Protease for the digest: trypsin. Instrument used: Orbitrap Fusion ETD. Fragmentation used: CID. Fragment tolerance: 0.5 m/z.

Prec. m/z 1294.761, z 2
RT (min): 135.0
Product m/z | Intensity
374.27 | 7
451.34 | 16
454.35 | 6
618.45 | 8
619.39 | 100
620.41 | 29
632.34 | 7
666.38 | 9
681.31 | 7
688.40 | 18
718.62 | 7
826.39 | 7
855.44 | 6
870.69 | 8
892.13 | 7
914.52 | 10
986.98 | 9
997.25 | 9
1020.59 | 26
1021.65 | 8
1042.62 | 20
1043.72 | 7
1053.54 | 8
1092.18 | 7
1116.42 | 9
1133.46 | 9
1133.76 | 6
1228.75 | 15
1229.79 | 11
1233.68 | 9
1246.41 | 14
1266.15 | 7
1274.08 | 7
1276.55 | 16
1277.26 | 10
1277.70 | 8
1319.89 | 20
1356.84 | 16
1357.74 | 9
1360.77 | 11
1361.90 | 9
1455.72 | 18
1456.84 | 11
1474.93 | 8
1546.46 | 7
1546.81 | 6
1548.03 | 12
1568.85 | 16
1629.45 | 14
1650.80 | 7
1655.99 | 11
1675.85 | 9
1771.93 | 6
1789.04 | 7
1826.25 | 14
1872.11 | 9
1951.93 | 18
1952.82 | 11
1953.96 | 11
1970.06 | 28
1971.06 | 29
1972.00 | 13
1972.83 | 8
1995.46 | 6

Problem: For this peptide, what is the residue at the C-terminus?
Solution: Lysine (K).

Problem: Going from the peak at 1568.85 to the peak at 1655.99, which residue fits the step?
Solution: Spacing 87.14 -> serine (S), residue mass 87.03.

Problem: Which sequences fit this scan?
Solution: (+304.21)-SPAQILQWQVLSNTVPAK(+304.21)
Estimated probability: 0.99
Next best: none

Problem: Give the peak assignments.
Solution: 451.34 (y1), 619.39 (y3), 718.62 (y4), 1020.59 (y7), 1133.76 (y8), 1360.77 (y10), 1546.81 (y11), 688.40 (b4), 914.52 (b6), 1042.62 (b7), 1228.75 (b8), 1356.84 (b9), 1455.72 (b10), 1568.85 (b11), 1655.99 (b12), 1970.06 (b15), 620.41 (y3 isotope), 1021.65 (y7 isotope), 1043.72 (b7 isotope), 1229.79 (b8 isotope), 1357.74 (b9 isotope), 1361.90 (y10 isotope), 1456.84 (b10 isotope), 1971.06 (b15 isotope)

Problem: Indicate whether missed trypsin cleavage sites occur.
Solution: Count: 0.

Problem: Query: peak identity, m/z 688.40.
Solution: The annotation at m/z 688.40 is b4, which stands for the first 4 residues (SPAQ), charge 1+.